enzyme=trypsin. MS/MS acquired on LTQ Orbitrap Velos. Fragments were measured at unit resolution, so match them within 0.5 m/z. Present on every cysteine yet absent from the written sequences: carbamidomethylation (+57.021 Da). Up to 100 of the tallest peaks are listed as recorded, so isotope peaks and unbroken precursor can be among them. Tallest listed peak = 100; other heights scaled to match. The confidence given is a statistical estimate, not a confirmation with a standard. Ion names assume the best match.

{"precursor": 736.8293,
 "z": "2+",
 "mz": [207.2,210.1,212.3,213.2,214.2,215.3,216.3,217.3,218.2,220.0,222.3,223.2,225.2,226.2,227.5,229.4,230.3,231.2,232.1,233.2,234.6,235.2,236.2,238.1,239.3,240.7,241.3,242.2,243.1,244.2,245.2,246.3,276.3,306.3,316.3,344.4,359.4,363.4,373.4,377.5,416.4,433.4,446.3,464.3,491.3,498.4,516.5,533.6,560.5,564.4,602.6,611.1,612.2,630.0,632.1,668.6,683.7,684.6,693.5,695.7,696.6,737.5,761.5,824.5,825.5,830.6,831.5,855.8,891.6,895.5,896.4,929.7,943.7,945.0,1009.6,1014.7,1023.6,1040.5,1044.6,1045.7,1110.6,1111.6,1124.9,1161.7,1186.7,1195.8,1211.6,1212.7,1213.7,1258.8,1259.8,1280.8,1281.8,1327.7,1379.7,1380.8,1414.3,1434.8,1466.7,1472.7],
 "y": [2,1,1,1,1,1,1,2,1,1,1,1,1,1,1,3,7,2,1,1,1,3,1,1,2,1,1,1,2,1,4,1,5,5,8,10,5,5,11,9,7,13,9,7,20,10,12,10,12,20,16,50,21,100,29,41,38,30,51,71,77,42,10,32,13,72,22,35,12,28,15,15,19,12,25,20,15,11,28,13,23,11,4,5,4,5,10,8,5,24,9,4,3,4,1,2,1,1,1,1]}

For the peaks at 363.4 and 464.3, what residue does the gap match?
Between the peaks lies a gap of 100.9, matching threonine (T), for which the residue mass is 101.0.

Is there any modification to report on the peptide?
No reportable modification.

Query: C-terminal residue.
K (lysine).

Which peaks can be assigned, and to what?
  695.7 y6
  693.5 y12++
  611.1 y11-H2O++
  824.5 y7
  895.5 y8
  1009.6 y9
  1110.6 y10
  564.4 y5
  896.4 y8 M+1
  825.5 y7 M+1
  433.4 y4
  1111.6 y10 M+1
  1040.5 b9
  761.5 b7-NH3
  446.3 b4-H2O
  464.3 b4
  416.4 y4-NH3
  363.4 b3
  235.2 b2
  217.3 b2-H2O

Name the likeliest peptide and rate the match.
  SFQTNAEMMNTAK	near certain

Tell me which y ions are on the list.
y4, y5, y6, y7, y8, y9, y10 and y12.

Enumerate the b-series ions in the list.
b2, b3, b4 and b9.

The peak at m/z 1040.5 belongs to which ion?
The ion b9 accounts for m/z 1040.5: the first 9 residues (SFQTNAEMM), charge 1+.